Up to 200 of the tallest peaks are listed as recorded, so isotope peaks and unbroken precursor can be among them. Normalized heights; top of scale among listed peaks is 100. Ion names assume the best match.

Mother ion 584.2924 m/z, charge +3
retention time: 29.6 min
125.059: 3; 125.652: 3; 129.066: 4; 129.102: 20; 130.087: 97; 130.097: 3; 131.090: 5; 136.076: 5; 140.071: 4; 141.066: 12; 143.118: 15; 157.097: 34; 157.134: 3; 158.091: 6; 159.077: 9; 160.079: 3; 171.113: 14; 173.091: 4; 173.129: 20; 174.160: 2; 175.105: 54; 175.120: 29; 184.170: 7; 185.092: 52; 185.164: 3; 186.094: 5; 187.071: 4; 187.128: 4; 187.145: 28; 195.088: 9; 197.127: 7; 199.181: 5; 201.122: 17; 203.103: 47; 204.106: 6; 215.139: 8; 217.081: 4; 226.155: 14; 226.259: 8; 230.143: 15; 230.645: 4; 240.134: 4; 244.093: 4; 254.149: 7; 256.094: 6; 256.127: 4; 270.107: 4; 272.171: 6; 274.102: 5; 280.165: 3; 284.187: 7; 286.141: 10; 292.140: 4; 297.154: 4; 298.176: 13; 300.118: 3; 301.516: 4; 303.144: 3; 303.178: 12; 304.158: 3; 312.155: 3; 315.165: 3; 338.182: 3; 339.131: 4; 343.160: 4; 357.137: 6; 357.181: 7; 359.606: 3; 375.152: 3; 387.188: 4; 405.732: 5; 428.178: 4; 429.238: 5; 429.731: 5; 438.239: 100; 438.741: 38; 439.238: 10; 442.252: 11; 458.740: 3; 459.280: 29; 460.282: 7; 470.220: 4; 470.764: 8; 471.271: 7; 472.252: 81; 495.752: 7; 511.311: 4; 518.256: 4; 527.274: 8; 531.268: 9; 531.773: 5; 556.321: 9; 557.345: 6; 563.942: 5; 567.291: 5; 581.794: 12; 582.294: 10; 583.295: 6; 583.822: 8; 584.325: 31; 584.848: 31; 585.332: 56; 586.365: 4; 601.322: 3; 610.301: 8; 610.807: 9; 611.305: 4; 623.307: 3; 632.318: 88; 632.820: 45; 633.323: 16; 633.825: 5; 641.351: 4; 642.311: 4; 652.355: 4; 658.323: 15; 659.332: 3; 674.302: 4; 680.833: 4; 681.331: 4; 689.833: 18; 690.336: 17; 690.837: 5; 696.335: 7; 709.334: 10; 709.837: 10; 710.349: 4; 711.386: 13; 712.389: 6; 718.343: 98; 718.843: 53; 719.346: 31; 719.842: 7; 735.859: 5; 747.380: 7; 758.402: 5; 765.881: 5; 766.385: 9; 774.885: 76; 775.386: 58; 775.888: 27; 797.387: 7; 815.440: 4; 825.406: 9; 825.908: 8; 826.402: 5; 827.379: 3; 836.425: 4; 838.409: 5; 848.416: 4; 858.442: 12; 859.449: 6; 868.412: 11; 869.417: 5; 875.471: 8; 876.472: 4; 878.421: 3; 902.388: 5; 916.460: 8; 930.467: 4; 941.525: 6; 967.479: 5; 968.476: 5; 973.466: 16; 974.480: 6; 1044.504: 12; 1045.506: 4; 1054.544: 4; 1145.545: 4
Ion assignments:
  175.120 y1 +R
  303.178 y2 +Q
  459.280 y3 +R
  230.143 y3 2+
  338.182 y5 2+ +TD
  875.471 y7 +SL
  438.239 y7 2+
  495.752 y8 2+ +D
  531.268 y9 2+ +A
  581.794 y10 2+ +T
  632.318 y11 2+ +T
  689.833 y12 2+ +D
  718.343 y13 2+ +G
  774.885 y14 2+ +L
  825.406 y15 2+ +T
  203.103 b2 +TT
  158.091 y1-NH3
  442.252 y3-NH3
  658.323 y5-NH3
  858.442 y7-NH3
  429.238 y7-H2O 2+
  973.466 y8-NH3
  1044.504 y9-NH3
  680.833 y12-H2O 2+
  709.334 y13-H2O 2+
  765.881 y14-H2O 2+
  185.092 b2-H2O
  298.176 b3-H2O
  470.220 b5-H2O
  143.118 internal-LG-CO
  159.077 internal-AD-CO
  171.113 internal-LG
  173.091 internal-TA
  173.129 internal-SL-CO
  187.071 internal-AD
  187.145 internal-TL-CO
  197.127 internal-TL-H2O
  201.122 internal-SL
  215.139 internal-TL
  217.081 internal-DT
  256.094 internal-GDT-H2O
  274.102 internal-GDT
  286.141 internal-LGD
  375.152 internal-GDTT
  387.188 internal-TLGD
  186.094 b2-H2O isotope
  204.106 b2 isotope
  230.645 y3 2+ isotope
  438.741 y7 2+ isotope
  439.238 y7 2+ 2nd isotope
  460.282 y3 isotope
  531.773 y9 2+ isotope
  582.294 y10 2+ isotope
  632.820 y11 2+ isotope
  633.323 y11 2+ 2nd isotope
  633.825 y11 2+ 3rd isotope
  659.332 y5-NH3 isotope
  681.331 y12-H2O 2+ isotope
  690.336 y12 2+ isotope
  690.837 y12 2+ 2nd isotope
  709.837 y13-H2O 2+ isotope
  718.843 y13 2+ isotope
  719.346 y13 2+ 2nd isotope
  719.842 y13 2+ 3rd isotope
  766.385 y14-H2O 2+ isotope
  775.386 y14 2+ isotope
  775.888 y14 2+ 2nd isotope
  825.908 y15 2+ isotope
  826.402 y15 2+ 2nd isotope
  859.449 y7-NH3 isotope
  876.472 y7 isotope
  1045.506 y9-NH3 isotope
Ranking: {"TTLGDTTADSLTDRQR": 0.99}
Modified residues: none; Elemental formula: C69H119N23O30; Theoretical neutral mass: 1749.8493 Da; Mass error: +3.5 ppm; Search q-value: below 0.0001; Protein match: UPF0182 protein OGH68_24340 (OGH68_24340, A0ABY6II32); Location: 603-618; Taxon: Streptomyces peucetius; Measured neutral mass: 1749.855 Da; Order not shown by the fragments: S10-L11, T12-D13

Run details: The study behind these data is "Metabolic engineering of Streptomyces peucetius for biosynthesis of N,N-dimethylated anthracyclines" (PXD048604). The biological source of the sample is Streptomyces peucetius subsp. caesius. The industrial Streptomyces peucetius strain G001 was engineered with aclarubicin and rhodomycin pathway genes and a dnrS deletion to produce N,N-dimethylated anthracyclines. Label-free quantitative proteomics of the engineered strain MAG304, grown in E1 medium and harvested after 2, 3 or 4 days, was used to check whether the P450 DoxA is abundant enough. Proteins were subjected to digestion with trypsin. Instrument: Q Exactive HF; fragmentation: HCD.